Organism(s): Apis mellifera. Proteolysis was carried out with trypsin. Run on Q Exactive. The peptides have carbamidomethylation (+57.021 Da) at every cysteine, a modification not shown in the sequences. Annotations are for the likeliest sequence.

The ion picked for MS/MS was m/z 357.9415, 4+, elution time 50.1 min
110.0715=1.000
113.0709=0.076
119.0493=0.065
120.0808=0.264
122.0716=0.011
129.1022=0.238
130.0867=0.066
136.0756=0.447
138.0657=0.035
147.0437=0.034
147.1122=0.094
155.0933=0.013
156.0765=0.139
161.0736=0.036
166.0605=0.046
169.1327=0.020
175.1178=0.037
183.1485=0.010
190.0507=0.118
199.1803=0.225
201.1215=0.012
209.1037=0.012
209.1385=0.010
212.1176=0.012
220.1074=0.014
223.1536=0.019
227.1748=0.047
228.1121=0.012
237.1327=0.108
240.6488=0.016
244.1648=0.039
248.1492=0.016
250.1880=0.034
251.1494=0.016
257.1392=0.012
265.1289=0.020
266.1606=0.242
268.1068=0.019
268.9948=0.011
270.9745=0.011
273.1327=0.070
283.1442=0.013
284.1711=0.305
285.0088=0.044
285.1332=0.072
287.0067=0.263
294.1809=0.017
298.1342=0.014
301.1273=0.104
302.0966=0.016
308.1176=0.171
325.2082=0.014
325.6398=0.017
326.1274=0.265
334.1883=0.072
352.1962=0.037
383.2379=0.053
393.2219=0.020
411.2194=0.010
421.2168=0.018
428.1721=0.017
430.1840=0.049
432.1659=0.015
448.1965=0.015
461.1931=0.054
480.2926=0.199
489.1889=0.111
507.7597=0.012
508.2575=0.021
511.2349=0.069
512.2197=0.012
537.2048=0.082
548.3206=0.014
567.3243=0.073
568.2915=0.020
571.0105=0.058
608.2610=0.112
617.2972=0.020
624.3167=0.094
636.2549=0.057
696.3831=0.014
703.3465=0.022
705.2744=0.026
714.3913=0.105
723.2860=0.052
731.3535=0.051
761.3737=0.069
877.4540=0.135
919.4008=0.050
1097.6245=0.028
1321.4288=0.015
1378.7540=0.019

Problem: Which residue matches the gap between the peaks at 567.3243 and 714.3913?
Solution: The match is phenylalanine (F): gap 147.0670, residue mass 147.0684.

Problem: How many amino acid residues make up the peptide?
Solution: The peptide has 12 residues.

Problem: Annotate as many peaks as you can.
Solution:
y1 +K: 147.1122
y2 +H: 284.1711
y3 +V: 383.2379
y4 +P: 480.2926
y4++: 240.6488
y5 +S: 567.3243
y6 +F: 714.3913
y7 +Y: 877.4540
y8++ +H: 507.7597
b2 +II: 227.1748
y1-H2O: 129.1022
y1-NH3: 130.0867
y2-H2O: 266.1606
y6-H2O: 696.3831
a2: 199.1803
VH-CO internal: 209.1385
VH internal: 237.1327
HY-CO internal: 273.1327
HY internal: 301.1273
GMH internal: 326.1274
PVH internal: 334.1883
SPVH internal: 421.2168
MHY internal: 432.1659
HYF internal: 448.1965
GMHY internal: 489.1889
H immonium: 110.0715
F immonium: 120.0808
Y immonium: 136.0756

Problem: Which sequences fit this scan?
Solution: IIGMHYFSPVHK, 0.99

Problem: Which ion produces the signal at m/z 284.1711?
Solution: The m/z 284.1711 peak is y2, meaning the last 2 residues (HK), charge 1+.

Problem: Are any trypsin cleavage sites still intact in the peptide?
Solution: None were missed.

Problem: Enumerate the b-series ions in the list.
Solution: b2.